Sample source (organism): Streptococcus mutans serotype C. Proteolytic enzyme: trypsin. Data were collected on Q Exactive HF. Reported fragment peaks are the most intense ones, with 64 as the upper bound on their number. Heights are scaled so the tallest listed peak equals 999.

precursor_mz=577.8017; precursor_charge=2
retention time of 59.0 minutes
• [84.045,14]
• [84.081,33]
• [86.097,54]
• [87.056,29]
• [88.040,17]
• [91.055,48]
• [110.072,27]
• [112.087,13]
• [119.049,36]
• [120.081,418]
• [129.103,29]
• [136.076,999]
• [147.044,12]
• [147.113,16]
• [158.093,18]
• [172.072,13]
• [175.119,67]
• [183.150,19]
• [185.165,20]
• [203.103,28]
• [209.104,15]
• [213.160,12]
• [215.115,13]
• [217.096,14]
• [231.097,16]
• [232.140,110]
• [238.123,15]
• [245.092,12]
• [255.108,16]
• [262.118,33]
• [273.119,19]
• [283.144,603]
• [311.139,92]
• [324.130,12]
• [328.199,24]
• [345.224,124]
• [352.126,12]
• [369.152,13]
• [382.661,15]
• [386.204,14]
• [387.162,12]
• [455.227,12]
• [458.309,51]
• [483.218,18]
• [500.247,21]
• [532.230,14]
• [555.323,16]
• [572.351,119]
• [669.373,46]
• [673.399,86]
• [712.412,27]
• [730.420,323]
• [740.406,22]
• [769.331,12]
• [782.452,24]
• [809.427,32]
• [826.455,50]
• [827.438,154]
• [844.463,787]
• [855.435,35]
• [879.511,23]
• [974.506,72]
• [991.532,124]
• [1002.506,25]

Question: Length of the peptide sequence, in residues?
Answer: A total of 10 residues.

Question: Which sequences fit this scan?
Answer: YFNGTNILGR
Probability: 99%
Alternatives: -

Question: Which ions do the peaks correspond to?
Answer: y1 at 175.119; y2 at 232.140; y3 at 345.224; y4 at 458.309; y5 at 572.351; y6 at 673.399; y7 at 730.420; y8 at 844.463; y9 at 991.532; b2 at 311.139; y1-17 at 158.093; y2-17 at 215.115; y3-17 at 328.199; y5-17 at 555.323; y7-18 at 712.412; y8-18 at 826.455; y8-17 at 827.438; y9-17 at 974.506; a2 at 283.144; internal NG at 172.072; internal NGT-18 at 255.108; internal FN at 262.118; internal NGT at 273.119; internal GTNI at 386.204; internal NGTN at 387.162; imm L/I at 86.097; imm N at 87.056; imm R-17 at 112.087; imm F at 120.081; imm Y at 136.076
Looks chimeric with: AHDAHYSAPIFVTFR (3+, m/z 577.96): b2 at 209.104; b3 at 324.130; b5 at 532.230; y5 at 669.373; y6 at 782.452; y7 at 879.511